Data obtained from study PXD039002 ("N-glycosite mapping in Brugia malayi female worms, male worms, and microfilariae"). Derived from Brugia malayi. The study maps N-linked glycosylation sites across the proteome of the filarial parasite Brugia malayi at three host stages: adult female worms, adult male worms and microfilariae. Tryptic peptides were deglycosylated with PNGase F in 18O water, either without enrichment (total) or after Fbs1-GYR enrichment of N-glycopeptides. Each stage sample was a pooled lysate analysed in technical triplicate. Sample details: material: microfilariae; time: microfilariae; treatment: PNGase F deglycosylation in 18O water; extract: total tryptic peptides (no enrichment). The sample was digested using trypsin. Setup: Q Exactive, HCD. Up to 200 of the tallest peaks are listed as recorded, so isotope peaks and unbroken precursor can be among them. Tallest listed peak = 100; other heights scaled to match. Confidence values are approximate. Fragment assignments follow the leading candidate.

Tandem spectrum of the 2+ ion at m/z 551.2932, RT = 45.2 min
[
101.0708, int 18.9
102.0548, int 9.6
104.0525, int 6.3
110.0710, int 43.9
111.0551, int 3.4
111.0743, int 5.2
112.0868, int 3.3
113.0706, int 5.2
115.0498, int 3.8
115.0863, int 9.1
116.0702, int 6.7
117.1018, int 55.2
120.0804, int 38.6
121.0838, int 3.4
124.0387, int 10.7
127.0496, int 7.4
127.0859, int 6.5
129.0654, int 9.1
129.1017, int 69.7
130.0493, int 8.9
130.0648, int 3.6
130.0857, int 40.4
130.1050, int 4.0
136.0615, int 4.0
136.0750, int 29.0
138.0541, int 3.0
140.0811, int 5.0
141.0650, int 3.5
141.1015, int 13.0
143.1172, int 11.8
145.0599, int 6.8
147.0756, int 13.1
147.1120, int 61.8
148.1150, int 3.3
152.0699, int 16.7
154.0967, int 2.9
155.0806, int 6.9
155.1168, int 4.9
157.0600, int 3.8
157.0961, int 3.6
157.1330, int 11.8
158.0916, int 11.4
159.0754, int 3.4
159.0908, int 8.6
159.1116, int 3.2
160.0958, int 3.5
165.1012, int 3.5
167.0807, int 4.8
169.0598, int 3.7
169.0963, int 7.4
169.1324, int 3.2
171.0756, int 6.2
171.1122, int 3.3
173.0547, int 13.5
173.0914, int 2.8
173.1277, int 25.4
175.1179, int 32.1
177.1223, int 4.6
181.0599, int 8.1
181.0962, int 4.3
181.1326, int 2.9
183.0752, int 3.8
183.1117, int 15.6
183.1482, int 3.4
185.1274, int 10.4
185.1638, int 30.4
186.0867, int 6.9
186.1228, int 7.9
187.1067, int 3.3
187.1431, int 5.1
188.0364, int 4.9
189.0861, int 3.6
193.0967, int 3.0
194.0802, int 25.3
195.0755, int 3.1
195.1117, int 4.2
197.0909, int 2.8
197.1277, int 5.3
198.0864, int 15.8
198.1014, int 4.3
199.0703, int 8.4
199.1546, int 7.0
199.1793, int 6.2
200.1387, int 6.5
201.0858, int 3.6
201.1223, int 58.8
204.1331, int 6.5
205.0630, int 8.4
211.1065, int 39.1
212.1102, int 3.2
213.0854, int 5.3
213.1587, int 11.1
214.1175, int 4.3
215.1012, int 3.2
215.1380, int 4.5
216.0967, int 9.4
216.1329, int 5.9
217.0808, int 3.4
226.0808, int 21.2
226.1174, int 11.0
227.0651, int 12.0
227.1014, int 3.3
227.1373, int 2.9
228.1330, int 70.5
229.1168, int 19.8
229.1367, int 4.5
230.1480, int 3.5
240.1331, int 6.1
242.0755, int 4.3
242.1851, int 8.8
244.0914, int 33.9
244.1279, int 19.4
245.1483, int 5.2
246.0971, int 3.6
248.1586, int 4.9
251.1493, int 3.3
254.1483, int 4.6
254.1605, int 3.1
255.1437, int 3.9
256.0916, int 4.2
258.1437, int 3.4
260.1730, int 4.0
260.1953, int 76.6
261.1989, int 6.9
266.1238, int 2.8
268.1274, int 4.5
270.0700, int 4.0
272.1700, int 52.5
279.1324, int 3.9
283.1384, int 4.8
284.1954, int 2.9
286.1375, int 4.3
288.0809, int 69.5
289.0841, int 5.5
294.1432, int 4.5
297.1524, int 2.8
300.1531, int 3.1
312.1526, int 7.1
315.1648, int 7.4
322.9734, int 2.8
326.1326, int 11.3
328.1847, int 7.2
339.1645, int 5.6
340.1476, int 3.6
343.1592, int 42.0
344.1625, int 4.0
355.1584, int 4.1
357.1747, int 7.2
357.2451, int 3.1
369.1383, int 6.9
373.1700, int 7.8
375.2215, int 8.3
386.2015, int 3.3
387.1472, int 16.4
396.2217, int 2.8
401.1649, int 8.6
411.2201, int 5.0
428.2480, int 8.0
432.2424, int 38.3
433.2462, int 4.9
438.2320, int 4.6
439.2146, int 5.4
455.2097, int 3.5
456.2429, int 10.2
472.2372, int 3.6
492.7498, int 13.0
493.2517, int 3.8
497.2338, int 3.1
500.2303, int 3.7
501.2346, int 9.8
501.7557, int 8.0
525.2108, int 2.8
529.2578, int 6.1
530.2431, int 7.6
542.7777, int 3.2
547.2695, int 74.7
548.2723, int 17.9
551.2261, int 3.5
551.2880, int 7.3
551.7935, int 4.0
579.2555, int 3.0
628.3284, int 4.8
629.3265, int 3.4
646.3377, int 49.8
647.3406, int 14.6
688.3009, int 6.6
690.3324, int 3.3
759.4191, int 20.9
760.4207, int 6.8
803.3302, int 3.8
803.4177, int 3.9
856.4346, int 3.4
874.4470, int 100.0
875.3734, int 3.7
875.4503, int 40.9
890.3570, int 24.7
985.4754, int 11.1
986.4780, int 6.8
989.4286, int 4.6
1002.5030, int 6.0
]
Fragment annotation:
mz,ion
147.1120,y(1)
260.1953,y(2)
375.2215,y(3)
432.2424,y(4)
547.2695,y(5)
646.3377,y(6)
759.4191,y(7)
874.4470,y(8)
1002.5030,y(9)
501.7557,y(9)++
228.1330,b(2)
343.1592,b(3)
456.2429,b(4)
129.1017,y(1)-H2O
130.0857,y(1)-NH3
242.1851,y(2)-H2O
529.2578,y(5)-H2O
530.2431,y(5)-NH3
628.3284,y(6)-H2O
856.4346,y(8)-H2O
985.4754,y(9)-NH3
492.7498,y(9)-H2O++
211.1065,b(2)-NH3
326.1326,b(3)-NH3
438.2320,b(4)-H2O
439.2146,b(4)-NH3
200.1387,a(2)
315.1648,a(3)
428.2480,a(4)
542.7777,precursor-NH3++
551.2880,precursor++
286.1375,internal GDL
288.0809,internal N(+0.98)GD
328.1847,internal DIV
357.1747,internal QDI
387.1472,internal VN(+0.98)GD
401.1649,internal N(+0.98)GDL
101.0708,imm. Q
148.1150,y(1) 13C
212.1102,b(2)-NH3 13C
229.1367,b(2) 13C
261.1989,y(2) 13C
289.0841,internal N(+0.98)GD 13C
344.1625,b(3) 13C
433.2462,y(4) 13C
493.2517,y(9)-H2O++ 13C
548.2723,y(5) 13C
551.7935,precursor++ 13C
629.3265,y(6)-H2O 13C
647.3406,y(6) 13C
760.4207,y(7) 13C
875.4503,y(8) 13C
986.4780,y(9)-NH3 13C
Top candidate: VQDIVN(+0.98)GDLK, 0.99
Calculated monoisotopic mass: 1100.5714 Da; Error: +0.4 ppm; Explained intensity: 47%; Cleavages seen: 9 of 9; Protein: BMA-PAT-6 (bma-pat-6, A0A1U7F474)